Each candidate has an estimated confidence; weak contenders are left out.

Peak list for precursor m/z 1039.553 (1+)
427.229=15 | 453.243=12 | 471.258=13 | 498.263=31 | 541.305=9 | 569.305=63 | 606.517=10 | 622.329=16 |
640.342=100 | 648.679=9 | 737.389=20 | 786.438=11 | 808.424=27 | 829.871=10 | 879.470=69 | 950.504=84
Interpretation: AAAAAAAAAPAAAA (99%)
Elemental formula: C44H74N14O15 | Explained intensity: 90% | Bonds covered: 8 of 13 | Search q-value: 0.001 | From protein: Signal recognition particle 14 kDa protein (SRP14, P37108) | Organism: Homo sapiens | Precursor neutral mass: 1038.546 Da
Peak assignments:
427.229	b6+
471.258	y6+
498.263	b7+
541.305	a8+
569.305	b8+
622.329	b9-H2O+
640.342	b9+
737.389	b10+
808.424	b11+
879.470	b12+
950.504	b13+

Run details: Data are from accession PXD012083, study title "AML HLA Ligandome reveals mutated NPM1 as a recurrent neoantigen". Sample organism: Homo sapiens. Experimental condition: material: peripheral blood mononuclear cells; clinical group: acute myeloid leukemia; extract: HLA-bound peptides (immunoprecipitation). Protease: none. Spectra were acquired by CID fragmentation.